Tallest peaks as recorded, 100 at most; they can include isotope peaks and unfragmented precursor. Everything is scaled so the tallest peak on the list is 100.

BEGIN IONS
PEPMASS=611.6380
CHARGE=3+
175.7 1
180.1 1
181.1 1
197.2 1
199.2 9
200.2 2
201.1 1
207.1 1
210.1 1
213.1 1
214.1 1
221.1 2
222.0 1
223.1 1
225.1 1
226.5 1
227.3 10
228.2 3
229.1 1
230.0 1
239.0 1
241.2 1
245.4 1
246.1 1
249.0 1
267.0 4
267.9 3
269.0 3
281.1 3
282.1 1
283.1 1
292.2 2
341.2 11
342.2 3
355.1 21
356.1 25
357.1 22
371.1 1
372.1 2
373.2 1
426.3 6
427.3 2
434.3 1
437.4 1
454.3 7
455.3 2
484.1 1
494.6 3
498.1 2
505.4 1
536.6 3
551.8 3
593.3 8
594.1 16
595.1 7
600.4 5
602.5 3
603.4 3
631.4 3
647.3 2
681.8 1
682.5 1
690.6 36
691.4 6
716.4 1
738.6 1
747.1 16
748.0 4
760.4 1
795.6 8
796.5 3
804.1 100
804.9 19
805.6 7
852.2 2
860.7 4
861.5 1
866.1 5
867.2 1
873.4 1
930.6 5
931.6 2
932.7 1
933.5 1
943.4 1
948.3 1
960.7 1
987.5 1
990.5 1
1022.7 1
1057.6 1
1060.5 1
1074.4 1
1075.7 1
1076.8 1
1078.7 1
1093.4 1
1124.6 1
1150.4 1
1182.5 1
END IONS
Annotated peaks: 631.4 y5 | 551.8 y9^2+ | 690.6 y11^2+ | 747.1 y12^2+ | 804.1 y13^2+ | 860.7 y14^2+ | 227.3 b2 | 341.2 b3 | 454.3 b4 | 199.2 a2 | 426.3 a4 | 455.3 b4 isotope
Peptide matches:
- LLNLYNDNNKNNNNR | 99%
Mods: none; Cleavages seen: 6 of 14; Organism: Saccharomyces cerevisiae; Neutral mass: 1831.892 Da; Order not shown by the fragments: Y5-N6, D7-K10, N11-R15

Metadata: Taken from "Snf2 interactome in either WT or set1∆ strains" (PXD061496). Species sampled: Saccharomyces cerevisiae. The study asks whether the histone H3K4 methyltransferase complex SET1C/COMPASS interacts with and methylates the SWI/SNF remodeler subunit Snf2 in vivo. GFP-tagged Snf2 was affinity-purified with GFP nanobodies from wild-type and set1 deletion yeast strains (three biological replicates each, plus untagged controls), and co-purifying proteins and modifications were identified by LC-MS/MS. Experimental condition: material: Snf2-GFP affinity purification; extract: GFP nanobody pull-down, in-gel trypsin digest. Peptides were produced with trypsin as the protease. For these measurements the instrument was Orbitrap Fusion. MS2 resolution: low (0.5 m/z tolerance).